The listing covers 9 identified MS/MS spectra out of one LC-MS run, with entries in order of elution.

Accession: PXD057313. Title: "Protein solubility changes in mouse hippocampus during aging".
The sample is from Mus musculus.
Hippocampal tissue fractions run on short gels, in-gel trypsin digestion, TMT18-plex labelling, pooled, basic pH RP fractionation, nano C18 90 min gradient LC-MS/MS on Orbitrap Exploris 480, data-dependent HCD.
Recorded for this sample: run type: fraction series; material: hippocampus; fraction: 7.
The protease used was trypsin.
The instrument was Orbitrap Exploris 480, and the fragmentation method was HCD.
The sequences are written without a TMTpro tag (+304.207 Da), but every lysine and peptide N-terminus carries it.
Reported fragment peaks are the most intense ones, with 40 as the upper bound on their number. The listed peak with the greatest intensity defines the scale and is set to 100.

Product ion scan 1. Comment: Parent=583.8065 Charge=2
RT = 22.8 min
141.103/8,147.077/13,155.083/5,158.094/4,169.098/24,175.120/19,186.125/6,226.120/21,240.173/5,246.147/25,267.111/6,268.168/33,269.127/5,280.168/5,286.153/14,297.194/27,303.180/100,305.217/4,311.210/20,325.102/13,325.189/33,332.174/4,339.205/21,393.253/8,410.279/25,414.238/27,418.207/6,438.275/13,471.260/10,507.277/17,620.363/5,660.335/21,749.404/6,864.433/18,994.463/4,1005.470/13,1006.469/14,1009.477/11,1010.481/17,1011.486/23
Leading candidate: SDLEDQR
Probability correct: 0.98
From protein: Ras-related protein Rab-27A (Rab27a, Q9ERI2)
Peaks accounted for:
141.103/8 <unknown>,147.077/13 <unknown>,155.083/5 <unknown>,158.094/4 <y1-NH3+>,169.098/24 <unknown>,175.120/19 <y1+>,186.125/6 <unknown>,226.120/21 <unknown>,240.173/5 <unknown>,246.147/25 <unknown>,267.111/6 <unknown>,268.168/33 <unknown>,269.127/5 <unknown>,280.168/5 <unknown>,286.153/14 <y2-NH3+>,297.194/27 <unknown>,303.180/100 <y2+>,305.217/4 <intact tag>,311.210/20 <unknown>,325.102/13 <unknown>,325.189/33 <unknown>,332.174/4 <unknown>,339.205/21 <unknown>,393.253/8 <unknown>,410.279/25 <unknown>,414.238/27 <unknown>,418.207/6 <y3+>,438.275/13 <unknown>,471.260/10 <unknown>,507.277/17 <b2+>,620.363/5 <b3+>,660.335/21 <y5+>,749.404/6 <b4+>,864.433/18 <b5+>,994.463/4 <unknown>,1005.470/13 <unknown>,1006.469/14 <unknown>,1009.477/11 <unknown>,1010.481/17 <unknown>,1011.486/23 <unknown>

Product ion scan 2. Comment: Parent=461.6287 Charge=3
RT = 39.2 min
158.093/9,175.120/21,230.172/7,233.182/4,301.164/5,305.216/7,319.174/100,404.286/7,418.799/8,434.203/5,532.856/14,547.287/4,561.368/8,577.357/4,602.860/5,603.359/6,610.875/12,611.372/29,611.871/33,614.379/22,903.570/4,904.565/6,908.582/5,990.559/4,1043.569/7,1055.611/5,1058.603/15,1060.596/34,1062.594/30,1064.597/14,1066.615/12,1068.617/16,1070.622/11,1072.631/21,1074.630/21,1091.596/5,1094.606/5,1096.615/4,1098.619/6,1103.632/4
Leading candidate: VKLDGSR
Probability correct: 0.99
From protein: Small ribosomal subunit protein eS7 (Rps7, P62082)
Peaks accounted for:
158.093/9 <y1-NH3+>,175.120/21 <y1+>,230.172/7 <unknown>,233.182/4 <unknown>,301.164/5 <y3-H2O+>,305.216/7 <intact tag>,319.174/100 <y3+>,404.286/7 <b1+>,418.799/8 <b2++>,434.203/5 <y4+>,532.856/14 <b4++>,547.287/4 <y5+>,561.368/8 <b5++>,577.357/4 <unknown>,602.860/5 <unknown>,603.359/6 <unknown>,610.875/12 <unknown>,611.372/29 <unknown>,611.871/33 <unknown>,614.379/22 <unknown>,903.570/4 <unknown>,904.565/6 <unknown>,908.582/5 <unknown>,990.559/4 <unknown>,1043.569/7 <unknown>,1055.611/5 <unknown>,1058.603/15 <unknown>,1060.596/34 <unknown>,1062.594/30 <unknown>,1064.597/14 <unknown>,1066.615/12 <unknown>,1068.617/16 <unknown>,1070.622/11 <unknown>,1072.631/21 <unknown>,1074.630/21 <unknown>,1091.596/5 <unknown>,1094.606/5 <unknown>,1096.615/4 <unknown>,1098.619/6 <unknown>,1103.632/4 <unknown>

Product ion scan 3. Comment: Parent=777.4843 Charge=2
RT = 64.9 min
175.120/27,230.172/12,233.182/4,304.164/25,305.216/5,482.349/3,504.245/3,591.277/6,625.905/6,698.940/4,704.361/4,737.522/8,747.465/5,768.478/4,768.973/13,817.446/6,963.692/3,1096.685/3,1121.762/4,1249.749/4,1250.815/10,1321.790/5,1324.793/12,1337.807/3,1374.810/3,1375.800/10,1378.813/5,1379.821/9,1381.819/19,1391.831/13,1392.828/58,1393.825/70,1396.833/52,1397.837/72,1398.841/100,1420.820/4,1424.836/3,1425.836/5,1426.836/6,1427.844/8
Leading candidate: KLLSAEER
Probability correct: 0.99
Peaks accounted for:
175.120/27 <y1+>,230.172/12 <unknown>,233.182/4 <unknown>,304.164/25 <y2+>,305.216/5 <intact tag>,482.349/3 <unknown>,504.245/3 <y4+>,591.277/6 <y5+>,625.905/6 <b6++>,698.940/4 <unknown>,704.361/4 <y6+>,737.522/8 <b1+>,747.465/5 <unknown>,768.478/4 <parent-H2O++>,768.973/13 <parent-NH3++>,817.446/6 <y7+>,963.692/3 <b3+>,1096.685/3 <unknown>,1121.762/4 <b5+>,1249.749/4 <unknown>,1250.815/10 <b6+>,1321.790/5 <unknown>,1324.793/12 <unknown>,1337.807/3 <unknown>,1374.810/3 <unknown>,1375.800/10 <unknown>,1378.813/5 <unknown>,1379.821/9 <unknown>,1381.819/19 <unknown>,1391.831/13 <unknown>,1392.828/58 <unknown>,1393.825/70 <unknown>,1396.833/52 <unknown>,1397.837/72 <unknown>,1398.841/100 <unknown>,1420.820/4 <unknown>,1424.836/3 <unknown>,1425.836/5 <unknown>,1426.836/6 <unknown>,1427.844/8 <unknown>

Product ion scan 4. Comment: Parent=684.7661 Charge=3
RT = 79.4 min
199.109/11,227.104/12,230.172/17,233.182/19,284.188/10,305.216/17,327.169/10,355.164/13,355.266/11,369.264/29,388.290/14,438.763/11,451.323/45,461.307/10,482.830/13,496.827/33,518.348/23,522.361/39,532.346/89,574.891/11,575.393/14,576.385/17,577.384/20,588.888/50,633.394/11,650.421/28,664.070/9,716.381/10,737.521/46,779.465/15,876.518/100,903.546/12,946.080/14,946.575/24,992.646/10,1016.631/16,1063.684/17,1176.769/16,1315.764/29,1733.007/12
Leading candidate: KPSAALPEQAK
Probability correct: 0.99
From protein: Protein piccolo (Pclo, Q9QYX7)
Peaks accounted for:
199.109/11 <internal-PE-CO>,227.104/12 <internal-PE>,230.172/17 <unknown>,233.182/19 <unknown>,284.188/10 <unknown>,305.216/17 <intact tag>,327.169/10 <internal-PSAA>,355.164/13 <internal-PEQ>,355.266/11 <unknown>,369.264/29 <b1++>,388.290/14 <unknown>,438.763/11 <y5++>,451.323/45 <y1+>,461.307/10 <b3++>,482.830/13 <unknown>,496.827/33 <b4++>,518.348/23 <unknown>,522.361/39 <y2+>,532.346/89 <b5++>,574.891/11 <unknown>,575.393/14 <unknown>,576.385/17 <unknown>,577.384/20 <unknown>,588.888/50 <b6++>,633.394/11 <y3-NH3+>,650.421/28 <y3+>,664.070/9 <unknown>,716.381/10 <unknown>,737.521/46 <b1+>,779.465/15 <y4+>,876.518/100 <y5+>,903.546/12 <unknown>,946.080/14 <unknown>,946.575/24 <unknown>,992.646/10 <b4+>,1016.631/16 <unknown>,1063.684/17 <b5+>,1176.769/16 <b6+>,1315.764/29 <y10+>,1733.007/12 <unknown>

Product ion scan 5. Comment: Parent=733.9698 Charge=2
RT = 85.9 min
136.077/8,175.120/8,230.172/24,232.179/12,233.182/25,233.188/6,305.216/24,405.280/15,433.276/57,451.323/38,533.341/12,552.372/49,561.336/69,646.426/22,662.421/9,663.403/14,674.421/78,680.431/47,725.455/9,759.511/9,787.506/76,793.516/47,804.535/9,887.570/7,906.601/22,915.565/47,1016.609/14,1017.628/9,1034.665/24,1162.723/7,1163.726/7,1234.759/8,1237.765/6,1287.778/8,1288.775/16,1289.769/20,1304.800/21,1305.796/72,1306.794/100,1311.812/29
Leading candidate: QQLLQTK
Probability correct: 0.99
From protein: Dystrophin (Dmd, P11531)
Peaks accounted for:
136.077/8 <unknown>,175.120/8 <unknown>,230.172/24 <unknown>,232.179/12 <unknown>,233.182/25 <unknown>,233.188/6 <unknown>,305.216/24 <intact tag>,405.280/15 <a1+>,433.276/57 <b1+>,451.323/38 <y1+>,533.341/12 <a2+>,552.372/49 <y2+>,561.336/69 <b2+>,646.426/22 <a3+>,662.421/9 <y3-H2O+>,663.403/14 <y3-NH3+>,674.421/78 <b3+>,680.431/47 <y3+>,725.455/9 <parent-NH3++>,759.511/9 <a4+>,787.506/76 <b4+>,793.516/47 <y4+>,804.535/9 <unknown>,887.570/7 <a5+>,906.601/22 <y5+>,915.565/47 <b5+>,1016.609/14 <b6+>,1017.628/9 <y6-NH3+>,1034.665/24 <y6+>,1162.723/7 <unknown>,1163.726/7 <unknown>,1234.759/8 <unknown>,1237.765/6 <unknown>,1287.778/8 <unknown>,1288.775/16 <unknown>,1289.769/20 <unknown>,1304.800/21 <unknown>,1305.796/72 <unknown>,1306.794/100 <unknown>,1311.812/29 <unknown>

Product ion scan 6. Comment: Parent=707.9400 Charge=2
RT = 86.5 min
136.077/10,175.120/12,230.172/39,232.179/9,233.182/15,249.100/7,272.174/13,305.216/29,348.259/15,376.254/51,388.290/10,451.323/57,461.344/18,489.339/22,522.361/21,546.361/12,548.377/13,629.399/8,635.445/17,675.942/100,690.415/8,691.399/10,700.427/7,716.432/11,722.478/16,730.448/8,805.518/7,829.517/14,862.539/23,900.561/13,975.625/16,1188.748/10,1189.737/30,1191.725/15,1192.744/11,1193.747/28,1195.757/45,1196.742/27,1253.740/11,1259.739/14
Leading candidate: AIGM(ox)SLAK
Probability correct: 0.99
From protein: Methylglutaconyl-CoA hydratase, mitochondrial (Auh, Q9JLZ3)
Peaks accounted for:
136.077/10 <unknown>,175.120/12 <unknown>,230.172/39 <unknown>,232.179/9 <unknown>,233.182/15 <unknown>,249.100/7 <unknown>,272.174/13 <unknown>,305.216/29 <intact tag>,348.259/15 <a1+>,376.254/51 <b1+>,388.290/10 <unknown>,451.323/57 <y1+>,461.344/18 <a2+>,489.339/22 <b2+>,522.361/21 <y2+>,546.361/12 <b3+>,548.377/13 <unknown>,629.399/8 <b4-CH4SO+>,635.445/17 <y3+>,675.942/100 <parent-CH4SO++>,690.415/8 <unknown>,691.399/10 <unknown>,700.427/7 <unknown>,716.432/11 <b5-CH4SO+>,722.478/16 <y4+>,730.448/8 <unknown>,805.518/7 <y5-CH4SO+>,829.517/14 <b6-CH4SO+>,862.539/23 <y6-CH4SO+>,900.561/13 <unknown>,975.625/16 <y7-CH4SO+>,1188.748/10 <unknown>,1189.737/30 <unknown>,1191.725/15 <unknown>,1192.744/11 <unknown>,1193.747/28 <unknown>,1195.757/45 <unknown>,1196.742/27 <unknown>,1253.740/11 <unknown>,1259.739/14 <unknown>

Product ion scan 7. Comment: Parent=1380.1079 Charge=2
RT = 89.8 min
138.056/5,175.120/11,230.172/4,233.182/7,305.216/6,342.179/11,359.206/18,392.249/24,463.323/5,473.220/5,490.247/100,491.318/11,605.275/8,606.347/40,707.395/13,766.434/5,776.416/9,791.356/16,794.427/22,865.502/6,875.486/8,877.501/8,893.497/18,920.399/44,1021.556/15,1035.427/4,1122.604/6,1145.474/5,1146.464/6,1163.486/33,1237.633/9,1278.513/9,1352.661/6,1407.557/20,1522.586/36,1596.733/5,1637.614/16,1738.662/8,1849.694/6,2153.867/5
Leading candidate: SVDTSVQTDDEDQDEWDMPSR
Probability correct: 0.99
From protein: Protein piccolo (Pclo, Q9QYX7)
Peaks accounted for:
138.056/5 <unknown>,175.120/11 <y1+>,230.172/4 <unknown>,233.182/7 <unknown>,305.216/6 <intact tag>,342.179/11 <y3-NH3+>,359.206/18 <y3+>,392.249/24 <b1+>,463.323/5 <a2+>,473.220/5 <y4-NH3+>,490.247/100 <y4+>,491.318/11 <b2+>,605.275/8 <y5+>,606.347/40 <b3+>,707.395/13 <b4+>,766.434/5 <a5+>,776.416/9 <b5-H2O+>,791.356/16 <y6+>,794.427/22 <b5+>,865.502/6 <a6+>,875.486/8 <b6-H2O+>,877.501/8 <unknown>,893.497/18 <b6+>,920.399/44 <y7+>,1021.556/15 <b7+>,1035.427/4 <y8+>,1122.604/6 <b8+>,1145.474/5 <y9-H2O+>,1146.464/6 <y9-NH3+>,1163.486/33 <y9+>,1237.633/9 <b9+>,1278.513/9 <y10+>,1352.661/6 <b10+>,1407.557/20 <y11+>,1522.586/36 <y12+>,1596.733/5 <b12+>,1637.614/16 <y13+>,1738.662/8 <y14+>,1849.694/6 <y15-NH3+>,2153.867/5 <y18+>

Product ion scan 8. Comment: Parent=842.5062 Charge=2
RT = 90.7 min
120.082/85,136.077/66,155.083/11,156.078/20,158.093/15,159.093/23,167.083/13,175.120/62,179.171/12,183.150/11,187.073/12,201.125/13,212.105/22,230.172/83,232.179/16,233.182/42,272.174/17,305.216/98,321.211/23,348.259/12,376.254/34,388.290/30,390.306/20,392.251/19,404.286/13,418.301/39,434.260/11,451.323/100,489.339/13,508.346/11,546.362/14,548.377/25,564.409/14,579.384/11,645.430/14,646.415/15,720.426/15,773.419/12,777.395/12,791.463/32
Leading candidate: AIGVTFPQDK
Probability correct: 0.98
From protein: Trans-1,2-dihydrobenzene-1,2-diol dehydrogenase (Dhdh, Q9DBB8)
Peaks accounted for:
120.082/85 <Imm-F>,136.077/66 <unknown>,155.083/11 <unknown>,156.078/20 <unknown>,158.093/15 <unknown>,159.093/23 <unknown>,167.083/13 <unknown>,175.120/62 <unknown>,179.171/12 <unknown>,183.150/11 <unknown>,187.073/12 <unknown>,201.125/13 <unknown>,212.105/22 <unknown>,230.172/83 <unknown>,232.179/16 <unknown>,233.182/42 <unknown>,272.174/17 <unknown>,305.216/98 <intact tag>,321.211/23 <unknown>,348.259/12 <a1+>,376.254/34 <b1+>,388.290/30 <unknown>,390.306/20 <unknown>,392.251/19 <unknown>,404.286/13 <unknown>,418.301/39 <unknown>,434.260/11 <unknown>,451.323/100 <y1+>,489.339/13 <b2+>,508.346/11 <unknown>,546.362/14 <b3+>,548.377/25 <unknown>,564.409/14 <unknown>,579.384/11 <unknown>,645.430/14 <b4+>,646.415/15 <unknown>,720.426/15 <unknown>,773.419/12 <unknown>,777.395/12 <unknown>,791.463/32 <y4+>

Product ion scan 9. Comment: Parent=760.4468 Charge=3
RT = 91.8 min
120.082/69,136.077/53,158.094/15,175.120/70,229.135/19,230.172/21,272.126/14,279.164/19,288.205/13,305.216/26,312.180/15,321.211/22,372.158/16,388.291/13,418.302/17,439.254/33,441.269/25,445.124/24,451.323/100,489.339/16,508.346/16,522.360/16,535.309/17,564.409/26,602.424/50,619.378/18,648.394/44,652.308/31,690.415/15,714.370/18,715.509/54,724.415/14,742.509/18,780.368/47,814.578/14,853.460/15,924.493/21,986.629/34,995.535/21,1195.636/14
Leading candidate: ALLLVGDVAQAAEVAIEHR
Probability correct: 0.98
From protein: Vacuolar protein sorting-associated protein 16 homolog (Vps16, Q920Q4)
Peaks accounted for:
120.082/69 <unknown>,136.077/53 <unknown>,158.094/15 <y1-NH3+>,175.120/70 <y1+>,229.135/19 <unknown>,230.172/21 <unknown>,272.126/14 <internal-VGD>,279.164/19 <unknown>,288.205/13 <unknown>,305.216/26 <intact tag>,312.180/15 <y2+>,321.211/22 <unknown>,372.158/16 <unknown>,388.291/13 <unknown>,418.302/17 <unknown>,439.254/33 <unknown>,441.269/25 <unknown>,445.124/24 <unknown>,451.323/100 <unknown>,489.339/16 <b2+>,508.346/16 <unknown>,522.360/16 <unknown>,535.309/17 <unknown>,564.409/26 <unknown>,602.424/50 <b3+>,619.378/18 <unknown>,648.394/44 <unknown>,652.308/31 <unknown>,690.415/15 <unknown>,714.370/18 <unknown>,715.509/54 <b4+>,724.415/14 <y6+>,742.509/18 <unknown>,780.368/47 <unknown>,814.578/14 <b5+>,853.460/15 <y7+>,924.493/21 <y8+>,986.629/34 <b7+>,995.535/21 <y9+>,1195.636/14 <unknown>